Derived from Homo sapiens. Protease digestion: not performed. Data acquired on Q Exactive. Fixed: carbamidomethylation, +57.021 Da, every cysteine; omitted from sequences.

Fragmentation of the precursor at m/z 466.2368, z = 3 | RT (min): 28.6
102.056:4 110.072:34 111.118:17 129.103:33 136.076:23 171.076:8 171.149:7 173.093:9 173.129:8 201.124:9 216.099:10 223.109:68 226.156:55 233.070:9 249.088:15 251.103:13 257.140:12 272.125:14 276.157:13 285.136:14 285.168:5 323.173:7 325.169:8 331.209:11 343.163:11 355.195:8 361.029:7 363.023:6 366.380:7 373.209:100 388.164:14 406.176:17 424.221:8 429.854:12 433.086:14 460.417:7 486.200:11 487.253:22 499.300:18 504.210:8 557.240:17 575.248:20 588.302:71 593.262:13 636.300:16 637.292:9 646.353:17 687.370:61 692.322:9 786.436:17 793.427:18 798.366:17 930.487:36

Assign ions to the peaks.
373.209 is y3+, 588.302 is y5+, 223.109 is a2+, 687.370 is y6+, 226.156 is internal PK, 136.076 is Y immonium, 487.253 is y4+, 786.436 is y7+, 276.157 is y2+, 593.262 is b6-H2O+, 251.103 is b2+, 216.099 is internal TN, 692.322 is b7-H2O+, 201.124 is internal VT, 173.093 is internal TA, 173.129 is internal VT-CO, 355.195 is y3-H2O+, 102.056 is E immonium

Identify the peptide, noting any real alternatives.
SYSTTAVVTNPKE
Match confidence: secure, 99%
Close rivals: n/a

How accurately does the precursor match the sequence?
The m/z calculates to 466.2367, so the error is +0.3 ppm.

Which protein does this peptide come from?
Transthyretin (TTR, P02766), residues 135 to 147.